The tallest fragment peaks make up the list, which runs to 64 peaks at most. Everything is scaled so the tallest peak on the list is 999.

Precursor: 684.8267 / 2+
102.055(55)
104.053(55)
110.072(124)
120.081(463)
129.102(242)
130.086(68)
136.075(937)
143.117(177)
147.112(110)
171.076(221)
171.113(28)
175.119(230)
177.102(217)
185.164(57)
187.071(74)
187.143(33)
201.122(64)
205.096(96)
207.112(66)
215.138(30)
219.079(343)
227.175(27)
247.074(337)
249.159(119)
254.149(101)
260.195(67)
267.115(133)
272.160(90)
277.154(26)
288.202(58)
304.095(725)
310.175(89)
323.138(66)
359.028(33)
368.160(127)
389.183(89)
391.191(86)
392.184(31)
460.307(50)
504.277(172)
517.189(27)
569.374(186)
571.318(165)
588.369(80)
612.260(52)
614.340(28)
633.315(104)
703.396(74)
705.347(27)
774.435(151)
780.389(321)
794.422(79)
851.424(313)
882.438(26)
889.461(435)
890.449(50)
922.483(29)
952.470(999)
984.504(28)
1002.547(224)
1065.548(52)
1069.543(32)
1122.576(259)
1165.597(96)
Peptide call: DMGITAFELSER
Certainty: 0.99
PTMs: none
Molecular formula: C58H93N15O21S
Precursor mass error: -0.2 ppm
Explained intensity: 51%
Bonds covered: 9 of 11
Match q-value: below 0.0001
Measured neutral mass: 1367.639 Da
Residues whose order the peaks leave open: D1-M2, S10-E11
Fragment annotation: 102.055: E immonium | 104.053: M immonium | 120.081: F immonium | 143.117: internal-GI-CO | 171.113: internal-GI | 175.119: y1+ | 187.143: internal-IT-CO | 201.122: internal-LS | 215.138: internal-IT | 219.079: a2+ | 247.074: b2+ | 254.149: internal-GIT-H2O | 272.160: internal-GIT | 304.095: b3+ | 391.191: y3+ | 504.277: y4+ | 633.315: y5+ | 780.389: y6+ | 851.424: y7+ | 952.470: y8+ | 1065.548: y9+ | 1122.576: y10+

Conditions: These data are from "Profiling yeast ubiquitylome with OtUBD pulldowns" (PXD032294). In terms of species, the sample is from Saccharomyces cerevisiae. Conditions of this sample: material: whole cell lysate, affinity pulldown eluate; medium: YPD; time: mid-exponential phase. The protease used was trypsin. MS instrument: Q Exactive.